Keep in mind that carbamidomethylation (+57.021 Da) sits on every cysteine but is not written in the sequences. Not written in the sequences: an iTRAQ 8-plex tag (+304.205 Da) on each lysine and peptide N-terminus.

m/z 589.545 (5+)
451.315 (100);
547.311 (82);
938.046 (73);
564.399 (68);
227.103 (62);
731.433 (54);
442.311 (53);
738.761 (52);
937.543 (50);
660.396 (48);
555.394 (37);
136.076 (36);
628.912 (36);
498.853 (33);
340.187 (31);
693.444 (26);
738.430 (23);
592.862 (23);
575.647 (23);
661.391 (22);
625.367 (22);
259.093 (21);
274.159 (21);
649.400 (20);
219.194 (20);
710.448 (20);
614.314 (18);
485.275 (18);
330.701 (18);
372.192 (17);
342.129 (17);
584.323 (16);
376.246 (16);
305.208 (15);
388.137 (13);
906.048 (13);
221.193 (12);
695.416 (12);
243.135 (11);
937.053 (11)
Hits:
1. ANGLAPEIPEDLYM[+15.9949]LIKK (confidence 0.99)
Molecular formula: C113[13C]21H223N30[15N]3O37S; Share of listed intensity explained: 68%; Bonds covered: 11 of 17; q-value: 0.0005; Protein match: Small ribosomal subunit protein uS15 N-terminal domain-containing protein (PTTT1_LOCUS1307, A0A8J9SX59); Position in protein: 77-94; Order not fixed by the main ion series: N2-G3, P6-I8, P9-L12
Peak assignments: immonium Y 136.076 | internal-PE 227.103 | internal-EI 243.135 | internal-PEI 340.187 | internal-PED 342.129 | b1 376.246 | y2^2 442.311 | y1 451.315 | y3^2 498.853 | b3 547.311 | y4^2 555.394 | y10^3 625.367 | y5^2 628.912 | b4 660.396 | y6^2 710.448 | b5 731.433 | y13^3 738.430 | y13^3+i 738.761 | y10^2 937.543 | y10^2+i 938.046

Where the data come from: Species sampled: Phaeodactylum tricornutum. Experimental condition: material: cells. The protease here was trypsin. Source instrument: LTQ Orbitrap Velos.